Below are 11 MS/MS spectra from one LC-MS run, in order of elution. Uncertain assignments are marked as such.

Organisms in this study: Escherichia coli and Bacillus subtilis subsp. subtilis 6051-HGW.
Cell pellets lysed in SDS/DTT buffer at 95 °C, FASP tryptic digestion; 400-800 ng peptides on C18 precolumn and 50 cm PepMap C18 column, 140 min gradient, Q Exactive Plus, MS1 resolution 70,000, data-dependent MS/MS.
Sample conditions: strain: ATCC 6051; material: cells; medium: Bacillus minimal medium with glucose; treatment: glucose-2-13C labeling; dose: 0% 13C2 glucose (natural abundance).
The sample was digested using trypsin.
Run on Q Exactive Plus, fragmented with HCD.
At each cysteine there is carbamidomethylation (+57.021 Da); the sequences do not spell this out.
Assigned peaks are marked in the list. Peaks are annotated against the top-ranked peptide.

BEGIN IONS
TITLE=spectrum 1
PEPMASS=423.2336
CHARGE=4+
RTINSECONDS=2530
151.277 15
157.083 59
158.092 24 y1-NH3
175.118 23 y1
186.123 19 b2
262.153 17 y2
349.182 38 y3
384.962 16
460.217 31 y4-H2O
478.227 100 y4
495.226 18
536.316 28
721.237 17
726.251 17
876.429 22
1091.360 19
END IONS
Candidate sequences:
  GKVTSVDKANVLESSR [0.90]
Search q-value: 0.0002 | Order not shown by the fragments: G1-K2, V3-L12

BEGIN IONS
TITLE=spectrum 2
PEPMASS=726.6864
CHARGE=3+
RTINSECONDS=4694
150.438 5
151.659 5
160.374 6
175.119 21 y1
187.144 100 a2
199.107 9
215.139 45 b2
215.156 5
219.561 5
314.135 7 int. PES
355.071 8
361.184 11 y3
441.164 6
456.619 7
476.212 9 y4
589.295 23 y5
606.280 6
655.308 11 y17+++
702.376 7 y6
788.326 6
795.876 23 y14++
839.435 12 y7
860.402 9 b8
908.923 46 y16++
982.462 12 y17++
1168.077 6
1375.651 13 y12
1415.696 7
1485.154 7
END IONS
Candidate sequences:
  TIFPESQGTSYQHILDADR [0.99]
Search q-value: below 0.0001 | Order not shown by the fragments: T1-I2, P4-E5, S6-Q7, T9-Q12, A17-D18

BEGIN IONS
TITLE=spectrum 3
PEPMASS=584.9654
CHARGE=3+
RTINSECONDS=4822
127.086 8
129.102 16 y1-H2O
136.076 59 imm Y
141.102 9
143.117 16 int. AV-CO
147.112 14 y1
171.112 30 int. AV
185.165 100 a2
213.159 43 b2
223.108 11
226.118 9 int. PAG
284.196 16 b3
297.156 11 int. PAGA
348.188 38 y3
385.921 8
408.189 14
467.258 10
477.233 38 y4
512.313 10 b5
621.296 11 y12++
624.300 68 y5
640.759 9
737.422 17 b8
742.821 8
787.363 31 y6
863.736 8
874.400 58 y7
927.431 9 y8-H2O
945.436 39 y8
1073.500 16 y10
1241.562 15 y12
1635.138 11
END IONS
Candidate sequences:
  VIAVEPAGAASYFESNK [0.99]
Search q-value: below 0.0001 | Order not shown by the fragments: V1-I2, V4-E5, P6-A7, S15-N16

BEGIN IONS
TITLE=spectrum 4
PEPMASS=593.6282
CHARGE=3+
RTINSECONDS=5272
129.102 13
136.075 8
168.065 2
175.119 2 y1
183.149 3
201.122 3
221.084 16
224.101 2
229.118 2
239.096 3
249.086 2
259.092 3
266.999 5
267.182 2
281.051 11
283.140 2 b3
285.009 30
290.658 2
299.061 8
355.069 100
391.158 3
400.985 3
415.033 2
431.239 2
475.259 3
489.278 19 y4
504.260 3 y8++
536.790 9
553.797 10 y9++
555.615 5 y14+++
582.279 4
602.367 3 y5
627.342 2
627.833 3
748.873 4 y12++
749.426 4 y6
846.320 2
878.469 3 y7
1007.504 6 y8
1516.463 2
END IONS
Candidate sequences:
  NPANEFVEEFIGKER [0.99]
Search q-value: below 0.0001 | Order not shown by the fragments: P2-A3, N4-F6, G12-E14

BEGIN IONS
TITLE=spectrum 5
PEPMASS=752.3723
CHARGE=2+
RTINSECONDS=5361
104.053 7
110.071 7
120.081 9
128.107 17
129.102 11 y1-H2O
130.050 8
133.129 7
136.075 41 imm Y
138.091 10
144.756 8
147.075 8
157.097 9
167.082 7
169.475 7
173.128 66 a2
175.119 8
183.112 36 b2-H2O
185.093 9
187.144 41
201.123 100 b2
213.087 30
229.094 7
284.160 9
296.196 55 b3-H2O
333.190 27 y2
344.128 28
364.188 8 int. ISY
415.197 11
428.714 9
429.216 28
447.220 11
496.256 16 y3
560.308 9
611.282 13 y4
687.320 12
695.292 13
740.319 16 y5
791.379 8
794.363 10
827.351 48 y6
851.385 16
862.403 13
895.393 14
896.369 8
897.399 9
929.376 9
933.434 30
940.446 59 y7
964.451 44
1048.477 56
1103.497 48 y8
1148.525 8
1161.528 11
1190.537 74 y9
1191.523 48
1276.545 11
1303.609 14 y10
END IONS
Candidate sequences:
  VTISYLSEDYWK [0.99]
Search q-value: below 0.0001 | Order not shown by the fragments: V1-T2, W11-K12

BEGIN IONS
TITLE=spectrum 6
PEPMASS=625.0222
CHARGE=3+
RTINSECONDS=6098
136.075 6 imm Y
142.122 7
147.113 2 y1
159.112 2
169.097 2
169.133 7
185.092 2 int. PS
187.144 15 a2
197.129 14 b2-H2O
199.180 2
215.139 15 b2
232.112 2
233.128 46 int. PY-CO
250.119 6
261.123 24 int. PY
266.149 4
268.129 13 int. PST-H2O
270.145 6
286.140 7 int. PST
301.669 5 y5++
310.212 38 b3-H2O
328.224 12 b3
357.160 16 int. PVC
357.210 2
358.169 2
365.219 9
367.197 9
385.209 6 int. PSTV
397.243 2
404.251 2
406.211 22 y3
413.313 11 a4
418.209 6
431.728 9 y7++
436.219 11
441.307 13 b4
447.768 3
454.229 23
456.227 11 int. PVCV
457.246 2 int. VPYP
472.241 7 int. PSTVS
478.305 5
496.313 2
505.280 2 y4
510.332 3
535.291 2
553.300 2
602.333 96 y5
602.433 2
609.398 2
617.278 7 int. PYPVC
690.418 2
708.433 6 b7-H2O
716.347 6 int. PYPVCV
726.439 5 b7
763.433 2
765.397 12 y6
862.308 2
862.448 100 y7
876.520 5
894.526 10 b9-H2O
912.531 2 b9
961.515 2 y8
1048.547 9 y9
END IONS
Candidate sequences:
  LTLLPSTVSVPYPVCVK [0.99]
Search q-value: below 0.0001 | Order not shown by the fragments: L1-T2, P5-T7, C15-V16

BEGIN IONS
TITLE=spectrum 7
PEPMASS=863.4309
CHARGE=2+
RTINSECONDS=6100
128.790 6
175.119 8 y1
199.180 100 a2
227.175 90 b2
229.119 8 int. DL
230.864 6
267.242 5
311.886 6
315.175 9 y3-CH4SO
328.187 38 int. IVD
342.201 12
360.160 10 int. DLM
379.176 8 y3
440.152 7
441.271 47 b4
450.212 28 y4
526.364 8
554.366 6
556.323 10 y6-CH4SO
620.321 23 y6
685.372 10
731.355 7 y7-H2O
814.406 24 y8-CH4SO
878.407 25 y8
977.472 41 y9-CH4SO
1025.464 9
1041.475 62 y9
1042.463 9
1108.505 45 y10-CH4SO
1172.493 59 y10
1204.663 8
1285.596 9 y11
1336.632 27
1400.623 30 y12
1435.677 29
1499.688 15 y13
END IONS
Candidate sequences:
  LIVDLMYEEGLAGM[Oxidation]R [0.99]
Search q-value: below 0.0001 | Order not shown by the fragments: G10-L11, G13-M14

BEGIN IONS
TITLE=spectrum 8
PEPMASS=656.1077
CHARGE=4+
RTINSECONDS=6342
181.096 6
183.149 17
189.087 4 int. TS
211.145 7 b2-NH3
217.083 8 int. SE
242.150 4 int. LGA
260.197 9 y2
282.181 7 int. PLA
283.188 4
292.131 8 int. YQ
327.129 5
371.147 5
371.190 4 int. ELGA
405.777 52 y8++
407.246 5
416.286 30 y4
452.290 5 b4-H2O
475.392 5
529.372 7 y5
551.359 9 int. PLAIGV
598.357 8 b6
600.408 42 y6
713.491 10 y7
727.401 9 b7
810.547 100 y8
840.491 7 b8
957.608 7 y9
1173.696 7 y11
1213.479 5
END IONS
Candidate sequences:
  VKELGAELTSEYQDTFPLAIGVLK [0.90]
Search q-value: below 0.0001 | Order not shown by the fragments: V1-A6, T9-Q13, D14-T15, G21-V22, L23-K24

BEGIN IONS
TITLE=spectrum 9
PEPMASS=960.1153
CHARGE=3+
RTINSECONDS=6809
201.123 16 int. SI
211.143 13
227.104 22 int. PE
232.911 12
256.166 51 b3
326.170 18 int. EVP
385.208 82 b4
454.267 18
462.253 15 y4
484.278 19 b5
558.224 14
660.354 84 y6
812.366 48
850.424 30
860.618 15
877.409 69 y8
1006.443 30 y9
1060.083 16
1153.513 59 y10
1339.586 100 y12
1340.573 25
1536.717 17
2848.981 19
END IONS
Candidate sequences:
  GVVEVPEVLEEDMIDAFEGCPTDSIK [0.90]
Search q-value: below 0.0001 | Order not shown by the fragments: G1-V3, P6-I14, D15-A16, G19-C20, P21-T22, D23-K26

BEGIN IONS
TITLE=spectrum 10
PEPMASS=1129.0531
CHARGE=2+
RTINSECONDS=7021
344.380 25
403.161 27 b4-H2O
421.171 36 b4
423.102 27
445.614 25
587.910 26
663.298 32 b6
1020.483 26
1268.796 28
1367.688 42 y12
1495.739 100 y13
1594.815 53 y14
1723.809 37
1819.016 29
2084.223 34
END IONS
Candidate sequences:
  AGYEIEVQDMDFNSLITALK [0.60]
  another sequence or form [0.40]

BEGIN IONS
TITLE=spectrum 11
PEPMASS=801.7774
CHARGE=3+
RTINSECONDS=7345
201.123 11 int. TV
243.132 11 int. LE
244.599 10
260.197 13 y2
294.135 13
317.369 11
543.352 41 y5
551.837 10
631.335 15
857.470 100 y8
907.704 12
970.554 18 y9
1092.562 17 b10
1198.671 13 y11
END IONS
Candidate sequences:
  LTVFENVAFALEVIGEQPSVIK [0.90]
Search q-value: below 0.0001 | Order not shown by the fragments: L1-A10, E12-V13, G15-Q17, P18-V20, I21-K22